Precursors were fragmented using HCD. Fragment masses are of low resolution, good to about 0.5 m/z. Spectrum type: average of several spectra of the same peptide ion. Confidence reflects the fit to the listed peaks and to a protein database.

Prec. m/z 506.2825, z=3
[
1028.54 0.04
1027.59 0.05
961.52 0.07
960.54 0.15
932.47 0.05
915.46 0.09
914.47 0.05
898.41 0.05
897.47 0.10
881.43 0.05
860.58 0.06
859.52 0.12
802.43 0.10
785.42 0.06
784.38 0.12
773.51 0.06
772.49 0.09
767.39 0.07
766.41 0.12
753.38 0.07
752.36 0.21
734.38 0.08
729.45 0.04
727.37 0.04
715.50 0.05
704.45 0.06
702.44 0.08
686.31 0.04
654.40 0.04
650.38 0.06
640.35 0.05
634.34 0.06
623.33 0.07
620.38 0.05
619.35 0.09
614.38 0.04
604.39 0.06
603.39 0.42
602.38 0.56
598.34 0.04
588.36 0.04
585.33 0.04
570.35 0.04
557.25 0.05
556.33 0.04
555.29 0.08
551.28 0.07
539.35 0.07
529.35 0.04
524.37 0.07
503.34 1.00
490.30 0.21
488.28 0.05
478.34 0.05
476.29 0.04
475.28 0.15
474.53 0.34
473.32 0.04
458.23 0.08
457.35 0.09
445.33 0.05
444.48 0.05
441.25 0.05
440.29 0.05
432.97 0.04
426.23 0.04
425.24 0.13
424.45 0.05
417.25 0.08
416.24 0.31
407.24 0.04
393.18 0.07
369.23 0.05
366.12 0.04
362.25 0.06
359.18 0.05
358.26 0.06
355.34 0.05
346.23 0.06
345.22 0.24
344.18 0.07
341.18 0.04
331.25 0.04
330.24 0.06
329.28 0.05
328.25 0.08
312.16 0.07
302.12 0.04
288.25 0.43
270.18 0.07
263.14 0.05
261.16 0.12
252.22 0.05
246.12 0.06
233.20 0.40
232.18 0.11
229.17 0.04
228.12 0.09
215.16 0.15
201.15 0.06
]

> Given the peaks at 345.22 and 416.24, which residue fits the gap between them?
The separation is 71.02, consistent with alanine (A) at residue mass 71.04.

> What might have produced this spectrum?
GLGETVTSGIVSALGR (confidence 0.99)

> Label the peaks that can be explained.
232.18 -> y2 | 345.22 -> y3 | 416.24 -> y4 | 503.34 -> y5 | 602.38 -> y6 | 715.50 -> y7 | 772.49 -> y8 | 859.52 -> y9 | 960.54 -> y10 | 228.12 -> b3 | 557.25 -> b6 | 802.43 -> b9 | 915.46 -> b10 | 215.16 -> y2-NH3 | 328.25 -> y3-NH3 | 640.35 -> b7-H2O | 784.38 -> b9-H2O | 897.47 -> b10-H2O | 417.25 -> y4 M+1 | 773.51 -> y8 M+1 | 785.42 -> b9-H2O M+1 | 860.58 -> y9 M+1 | 898.41 -> b10-H2O M+1 | 961.52 -> y10 M+1